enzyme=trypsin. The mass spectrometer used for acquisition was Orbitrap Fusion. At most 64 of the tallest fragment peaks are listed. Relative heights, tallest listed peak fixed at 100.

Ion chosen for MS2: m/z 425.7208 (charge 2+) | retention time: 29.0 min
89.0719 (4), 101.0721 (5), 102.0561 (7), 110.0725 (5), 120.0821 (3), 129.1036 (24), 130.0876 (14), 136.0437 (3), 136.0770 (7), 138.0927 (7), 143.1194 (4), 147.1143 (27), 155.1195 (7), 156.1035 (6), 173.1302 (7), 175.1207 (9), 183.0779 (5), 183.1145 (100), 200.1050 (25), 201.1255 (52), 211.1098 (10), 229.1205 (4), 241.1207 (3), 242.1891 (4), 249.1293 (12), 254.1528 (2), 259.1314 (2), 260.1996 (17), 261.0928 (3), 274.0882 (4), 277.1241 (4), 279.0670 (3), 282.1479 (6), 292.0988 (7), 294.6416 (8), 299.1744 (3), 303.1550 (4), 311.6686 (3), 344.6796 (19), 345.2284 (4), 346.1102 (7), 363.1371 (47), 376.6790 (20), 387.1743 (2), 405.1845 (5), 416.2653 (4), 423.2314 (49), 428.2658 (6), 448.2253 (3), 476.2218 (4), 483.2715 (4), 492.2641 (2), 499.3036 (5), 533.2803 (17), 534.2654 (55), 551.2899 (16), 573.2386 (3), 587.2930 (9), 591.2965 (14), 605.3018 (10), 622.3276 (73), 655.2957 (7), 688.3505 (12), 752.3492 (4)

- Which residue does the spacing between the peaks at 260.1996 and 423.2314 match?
  The difference is 163.0318, which corresponds to methionine (M) with dioxidation, residue mass 163.0303.

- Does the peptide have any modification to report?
  Yes, the peptide bears dioxidation on M5.

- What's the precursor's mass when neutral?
  Mass (neutral) 849.427 Da, computed as (m/z − 1.00728) × 2.

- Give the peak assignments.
  147.1143 -> y1, 260.1996 -> y2, 423.2314 -> y3, 551.2899 -> y4, 622.3276 -> y5, 311.6686 -> y5(2+), 229.1205 -> b2, 129.1036 -> y1-H2O, 130.0876 -> y1-NH3, 242.1891 -> y2-H2O, 533.2803 -> y4-H2O, 534.2654 -> y4-NH3, 605.3018 -> y5-NH3, 303.1550 -> y5-NH3(2+), 211.1098 -> b2-H2O, 282.1479 -> b3-H2O, 573.2386 -> b5-H2O, 102.0561 -> a1, 201.1255 -> a2, 200.1050 -> int AQ, 249.1293 -> int M[+31.9898]L-CO, 277.1241 -> int M[+31.9898]L, 292.0988 -> int QM[+31.9898], 299.1744 -> int VAQ, 363.1371 -> int AQM[+31.9898], 405.1845 -> int QM[+31.9898]L, 476.2218 -> int AQM[+31.9898]L, 101.0721 -> immonium Q

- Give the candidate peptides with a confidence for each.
  #1 EVAQM[+31.9898]LK (90%)